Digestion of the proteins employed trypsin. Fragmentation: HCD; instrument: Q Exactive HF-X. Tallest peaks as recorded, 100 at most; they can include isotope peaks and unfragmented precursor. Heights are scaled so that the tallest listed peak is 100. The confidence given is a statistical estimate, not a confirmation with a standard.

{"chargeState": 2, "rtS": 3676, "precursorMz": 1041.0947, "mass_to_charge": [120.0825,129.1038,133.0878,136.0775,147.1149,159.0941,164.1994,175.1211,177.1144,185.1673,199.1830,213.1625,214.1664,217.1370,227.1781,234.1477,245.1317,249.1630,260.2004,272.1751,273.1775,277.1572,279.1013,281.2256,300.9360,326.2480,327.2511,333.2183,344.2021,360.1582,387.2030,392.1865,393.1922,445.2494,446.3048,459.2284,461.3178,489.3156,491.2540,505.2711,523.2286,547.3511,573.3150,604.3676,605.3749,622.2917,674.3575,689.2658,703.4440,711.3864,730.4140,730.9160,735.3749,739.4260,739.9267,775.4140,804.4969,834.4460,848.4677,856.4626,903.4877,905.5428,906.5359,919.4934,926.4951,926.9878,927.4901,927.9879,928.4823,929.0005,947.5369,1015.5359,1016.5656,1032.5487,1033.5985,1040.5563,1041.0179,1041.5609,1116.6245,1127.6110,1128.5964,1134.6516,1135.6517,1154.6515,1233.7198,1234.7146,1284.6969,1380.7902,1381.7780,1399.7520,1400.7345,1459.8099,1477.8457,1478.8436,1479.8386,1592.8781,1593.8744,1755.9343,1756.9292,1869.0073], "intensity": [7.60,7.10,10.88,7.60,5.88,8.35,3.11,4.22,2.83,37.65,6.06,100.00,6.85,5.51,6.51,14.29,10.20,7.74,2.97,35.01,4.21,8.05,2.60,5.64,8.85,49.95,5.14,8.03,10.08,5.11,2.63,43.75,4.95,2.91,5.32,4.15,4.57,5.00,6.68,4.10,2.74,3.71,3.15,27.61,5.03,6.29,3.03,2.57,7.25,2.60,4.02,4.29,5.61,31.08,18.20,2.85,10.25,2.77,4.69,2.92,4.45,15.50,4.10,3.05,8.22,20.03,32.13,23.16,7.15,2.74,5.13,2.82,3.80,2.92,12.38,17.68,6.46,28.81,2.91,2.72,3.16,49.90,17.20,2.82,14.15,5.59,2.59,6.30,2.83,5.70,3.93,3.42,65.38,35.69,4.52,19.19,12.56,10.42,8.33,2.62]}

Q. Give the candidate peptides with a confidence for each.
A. VIIYDPFVTQTTVGTLVSK 0.99

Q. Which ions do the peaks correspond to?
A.
120.08 immonium F
129.10 y1-H2O
136.08 immonium Y
147.11 y1
185.17 a2
199.18 internal II-CO
213.16 b2
214.17 b2 M+1
217.14 internal PF-CO
227.18 internal II
234.15 y2
245.13 internal PF
249.16 internal IY-CO
277.16 internal IY
279.10 internal YD
326.25 b3
327.25 b3 M+1
333.22 y3
344.20 internal PFV
360.16 internal DPF
392.19 internal IYD
393.19 internal IYD M+1
445.25 internal PFVT
446.30 y4
459.23 internal DPFV
461.32 a4
489.32 b4
505.27 internal IIYD
523.23 internal YDPF
547.35 y5
573.32 internal PFVTQ
604.37 y6
605.37 y6 M+1
674.36 internal PFVTQT
703.44 y7
730.41 y14-H2O 2+
730.92 y14-NH3 2+
739.43 y14 2+
739.93 y14 2+ M+1
804.50 y8
848.47 b7
905.54 y9
926.50 y17-NH3 2+
947.54 b8
1016.57 y10-NH3
1033.60 y10
1134.65 y11
1135.65 y11 M+1
1233.72 y12
1234.71 y12 M+1
1380.79 y13
1459.81 b13-H2O
1477.85 y14
1478.84 y14 M+1
1479.84 y14 M+2
1592.88 y15
1593.87 y15 M+1
1755.93 y16
1756.93 y16 M+1
1869.01 y17

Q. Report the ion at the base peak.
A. The peak at m/z 213.1625 is the ion b2, which here means the first 2 residues (VI), charge 1+.

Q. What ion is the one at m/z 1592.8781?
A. That peak, m/z 1592.8781, is y15: the last 15 residues (DPFVTQTTVGTLVSK), charge 1+.

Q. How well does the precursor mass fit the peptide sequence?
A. Theory gives m/z 1041.0801; the error is then +14.0 ppm.